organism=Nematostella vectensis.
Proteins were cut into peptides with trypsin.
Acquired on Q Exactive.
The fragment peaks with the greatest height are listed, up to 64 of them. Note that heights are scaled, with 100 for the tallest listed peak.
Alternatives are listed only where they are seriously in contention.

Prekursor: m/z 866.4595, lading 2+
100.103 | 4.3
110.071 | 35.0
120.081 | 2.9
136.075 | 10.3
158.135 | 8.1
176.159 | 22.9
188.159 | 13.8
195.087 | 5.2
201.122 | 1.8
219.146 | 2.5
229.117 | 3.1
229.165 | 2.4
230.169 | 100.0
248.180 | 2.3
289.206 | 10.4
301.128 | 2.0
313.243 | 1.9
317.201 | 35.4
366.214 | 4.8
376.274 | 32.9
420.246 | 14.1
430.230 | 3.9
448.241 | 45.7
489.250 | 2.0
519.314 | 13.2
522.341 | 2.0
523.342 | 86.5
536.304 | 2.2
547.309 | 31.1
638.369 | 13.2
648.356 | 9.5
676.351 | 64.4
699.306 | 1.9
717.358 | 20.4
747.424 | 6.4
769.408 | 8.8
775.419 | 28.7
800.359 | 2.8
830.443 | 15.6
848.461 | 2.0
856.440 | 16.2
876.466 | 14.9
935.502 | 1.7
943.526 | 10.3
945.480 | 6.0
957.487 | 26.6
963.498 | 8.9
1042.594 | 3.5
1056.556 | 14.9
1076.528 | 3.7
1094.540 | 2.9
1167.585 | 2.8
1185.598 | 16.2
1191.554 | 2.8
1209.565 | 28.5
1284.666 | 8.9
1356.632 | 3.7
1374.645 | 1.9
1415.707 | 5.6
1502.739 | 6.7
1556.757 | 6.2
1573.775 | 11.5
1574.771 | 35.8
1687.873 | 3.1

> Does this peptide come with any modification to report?
Yes, the peptide bears a TMT 6/10/11-plex tag on the N-terminus and a TMT 6/10/11-plex tag on K11.

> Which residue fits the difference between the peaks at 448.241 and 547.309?
The gap is 99.068, which matches valine (V), residue mass 99.068.

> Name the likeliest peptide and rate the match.
(tmt)-SMVEVTSMDFK(tmt), near certain

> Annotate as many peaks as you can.
120.08: F immonium
201.12: int(VT)
229.12: int(VE)
230.17: tag ion
289.21: a(1)
317.20: b(1)
376.27: y(1)
420.25: a(2)
430.23: b(2)-H2O
448.24: b(2)
519.31: a(3)
523.34: y(2)
547.31: b(3)
638.37: y(3)
648.36: a(4)
676.35: b(4)
747.42: a(5)
769.41: y(4)
775.42: b(5)
856.44: y(5)
876.47: b(6)
935.50: a(7)
945.48: b(7)-H2O
957.49: y(6)
963.50: b(7)
1056.56: y(7)
1076.53: b(8)-H2O
1094.54: b(8)
1167.59: y(8)-H2O
1185.60: y(8)
1191.55: b(9)-H2O
1209.57: b(9)
1284.67: y(9)
1356.63: b(10)
1415.71: y(10)